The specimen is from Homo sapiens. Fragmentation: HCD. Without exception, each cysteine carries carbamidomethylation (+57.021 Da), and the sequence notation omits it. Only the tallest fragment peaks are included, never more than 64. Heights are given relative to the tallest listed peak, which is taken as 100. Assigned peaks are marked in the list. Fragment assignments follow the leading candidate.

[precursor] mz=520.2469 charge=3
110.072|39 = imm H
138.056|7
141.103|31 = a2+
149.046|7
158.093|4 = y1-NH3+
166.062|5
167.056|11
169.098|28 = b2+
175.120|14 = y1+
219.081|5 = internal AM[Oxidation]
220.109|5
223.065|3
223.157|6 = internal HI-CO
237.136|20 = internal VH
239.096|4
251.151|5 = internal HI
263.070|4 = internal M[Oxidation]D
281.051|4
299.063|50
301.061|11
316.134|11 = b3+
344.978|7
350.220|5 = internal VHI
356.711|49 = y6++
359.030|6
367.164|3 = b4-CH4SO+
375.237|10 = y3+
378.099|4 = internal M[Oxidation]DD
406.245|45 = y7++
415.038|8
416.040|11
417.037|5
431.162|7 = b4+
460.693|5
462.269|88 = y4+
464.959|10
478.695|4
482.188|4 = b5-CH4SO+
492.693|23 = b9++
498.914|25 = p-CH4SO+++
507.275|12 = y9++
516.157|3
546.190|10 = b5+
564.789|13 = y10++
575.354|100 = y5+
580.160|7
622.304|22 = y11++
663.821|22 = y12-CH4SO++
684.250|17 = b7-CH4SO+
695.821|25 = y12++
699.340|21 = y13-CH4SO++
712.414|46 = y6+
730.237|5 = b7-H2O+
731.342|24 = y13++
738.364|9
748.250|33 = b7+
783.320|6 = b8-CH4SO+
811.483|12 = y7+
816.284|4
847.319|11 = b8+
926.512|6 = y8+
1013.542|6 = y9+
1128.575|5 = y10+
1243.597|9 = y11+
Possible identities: {"PAM[Oxidation]DDSDVHISSLR": 0.99}
Modified residues: oxidation on M3; Molecular formula: C63H103N19O25S; Calculated mass: 1557.7093 Da; Share of listed intensity explained: 82%; Backbone bonds with an ion: 12 of 13; Neutral mass: 1557.719 Da; Stretches of unproven order: S12-L13